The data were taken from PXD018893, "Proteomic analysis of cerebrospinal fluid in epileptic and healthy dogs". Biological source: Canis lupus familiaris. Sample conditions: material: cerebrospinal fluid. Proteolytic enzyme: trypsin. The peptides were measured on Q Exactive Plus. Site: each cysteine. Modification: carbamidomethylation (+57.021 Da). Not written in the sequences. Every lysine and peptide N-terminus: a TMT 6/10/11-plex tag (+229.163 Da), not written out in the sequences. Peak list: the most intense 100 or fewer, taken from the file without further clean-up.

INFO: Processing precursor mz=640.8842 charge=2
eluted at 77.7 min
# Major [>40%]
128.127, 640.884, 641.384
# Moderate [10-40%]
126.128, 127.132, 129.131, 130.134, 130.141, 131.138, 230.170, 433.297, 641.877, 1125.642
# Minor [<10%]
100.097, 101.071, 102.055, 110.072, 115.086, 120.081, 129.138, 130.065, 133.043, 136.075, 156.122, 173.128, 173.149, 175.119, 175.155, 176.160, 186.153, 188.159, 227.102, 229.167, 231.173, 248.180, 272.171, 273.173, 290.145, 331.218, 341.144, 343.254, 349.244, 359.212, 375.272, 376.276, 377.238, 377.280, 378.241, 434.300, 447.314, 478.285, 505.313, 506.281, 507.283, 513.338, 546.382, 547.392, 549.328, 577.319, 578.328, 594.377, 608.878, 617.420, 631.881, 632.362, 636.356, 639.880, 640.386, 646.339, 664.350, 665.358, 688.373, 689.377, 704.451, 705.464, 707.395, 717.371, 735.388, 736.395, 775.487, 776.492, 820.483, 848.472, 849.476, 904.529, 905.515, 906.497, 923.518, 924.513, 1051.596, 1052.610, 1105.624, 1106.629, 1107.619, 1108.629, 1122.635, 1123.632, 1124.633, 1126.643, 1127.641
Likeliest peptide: FEASALGK
Estimated probability: 0.99
Modified residues: only the fixed ones; Theoretical neutral mass: 1279.7542 Da; Precursor error: -0.3 ppm; Matched intensity: 79%; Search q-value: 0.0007; Observed mass: 1279.754 Da; Peptide ends: one end was not made by the enzyme; Residues whose order the peaks leave open: none
Peak annotations: 102.055 E immonium | 120.081 F immonium | 126.128 tag reporter | 127.132 tag reporter | 128.127 tag reporter | 129.131 tag reporter | 129.138 tag reporter | 130.134 tag reporter | 130.141 tag reporter | 131.138 tag reporter | 230.170 cleaved tag | 231.173 cleaved tag 13C | 349.244 a1+ | 376.276 y1+ | 377.238 b1+ | 377.280 y1+ 13C | 378.241 b1+ 13C | 433.297 y2+ | 434.300 y2+ 13C | 478.285 a2+ | 506.281 b2+ | 507.283 b2+ 13C | 546.382 y3+ | 549.328 a3+ | 577.319 b3+ | 578.328 b3+ 13C | 617.420 y4+ | 631.881 precursor-H2O++ | 636.356 a4+ | 640.884 precursor++ | 641.384 precursor++ 13C | 646.339 b4-H2O+ | 664.350 b4+ | 665.358 b4+ 13C | 704.451 y5+ | 707.395 a5+ | 717.371 b5-H2O+ | 735.388 b5+ | 736.395 b5+ 13C | 775.487 y6+ | 776.492 y6+ 13C | 848.472 b6+ | 849.476 b6+ 13C | 904.529 y7+